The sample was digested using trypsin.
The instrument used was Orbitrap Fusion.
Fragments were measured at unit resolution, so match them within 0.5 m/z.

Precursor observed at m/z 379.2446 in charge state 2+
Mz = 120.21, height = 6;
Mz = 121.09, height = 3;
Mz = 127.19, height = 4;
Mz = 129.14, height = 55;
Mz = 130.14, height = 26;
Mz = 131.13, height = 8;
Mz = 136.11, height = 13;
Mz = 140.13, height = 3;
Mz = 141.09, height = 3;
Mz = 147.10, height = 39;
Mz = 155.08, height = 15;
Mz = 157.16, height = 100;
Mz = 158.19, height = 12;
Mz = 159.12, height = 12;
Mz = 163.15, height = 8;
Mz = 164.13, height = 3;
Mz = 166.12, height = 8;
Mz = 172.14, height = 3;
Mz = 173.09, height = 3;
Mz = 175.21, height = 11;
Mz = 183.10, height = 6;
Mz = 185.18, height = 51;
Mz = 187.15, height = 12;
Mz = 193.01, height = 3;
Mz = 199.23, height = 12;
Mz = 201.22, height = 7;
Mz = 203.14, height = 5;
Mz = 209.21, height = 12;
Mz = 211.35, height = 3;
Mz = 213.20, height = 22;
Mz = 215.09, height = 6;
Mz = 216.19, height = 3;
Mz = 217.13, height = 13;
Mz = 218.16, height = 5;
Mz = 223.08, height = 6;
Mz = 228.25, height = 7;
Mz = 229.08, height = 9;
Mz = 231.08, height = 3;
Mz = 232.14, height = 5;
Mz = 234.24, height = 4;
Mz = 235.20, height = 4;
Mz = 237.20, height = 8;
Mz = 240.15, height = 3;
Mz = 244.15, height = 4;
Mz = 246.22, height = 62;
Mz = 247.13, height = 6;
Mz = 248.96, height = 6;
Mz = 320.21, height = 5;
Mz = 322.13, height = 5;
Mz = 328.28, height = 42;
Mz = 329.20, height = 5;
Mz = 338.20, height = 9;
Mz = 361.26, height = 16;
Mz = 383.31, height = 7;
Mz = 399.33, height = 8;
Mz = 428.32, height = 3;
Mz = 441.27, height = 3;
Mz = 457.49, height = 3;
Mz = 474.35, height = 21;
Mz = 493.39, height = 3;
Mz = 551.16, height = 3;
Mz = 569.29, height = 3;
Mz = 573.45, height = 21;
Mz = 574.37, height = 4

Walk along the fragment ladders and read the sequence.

In neutral form, the 2+ precursor at m/z 379.2446 has a mass of 756.475 Da.

y series, read from the C-terminus, beginning at water plus a proton (19.018):
y1 147.10: +128.08 = K/Q
y2 246.22: +99.12 = V
y3 361.26: +115.04 = D
y4 474.35: +113.09 = L/I
y5 573.45: +99.10 = V
Remaining mass between the last y ion and MH+: 184.03 = a mass that would fit A + L/I, or P + S

Putting the steps together: (184.03 Da)VLDV(K/Q). This is not a full sequence. I and L are not distinguished.

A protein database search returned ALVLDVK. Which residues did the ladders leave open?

184.03: AL, 184.121 by calculation
Whole peptide: calculated 756.475 Da, measured 756.475.

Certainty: 0.99
Fragment assignments:
y1-18: 129.14
y1: 147.10
a2: 157.16
b2: 185.18
y2-18: 228.25
y2: 246.22
y3: 361.26
y4: 474.35
y5: 573.45
y5 iso1: 574.37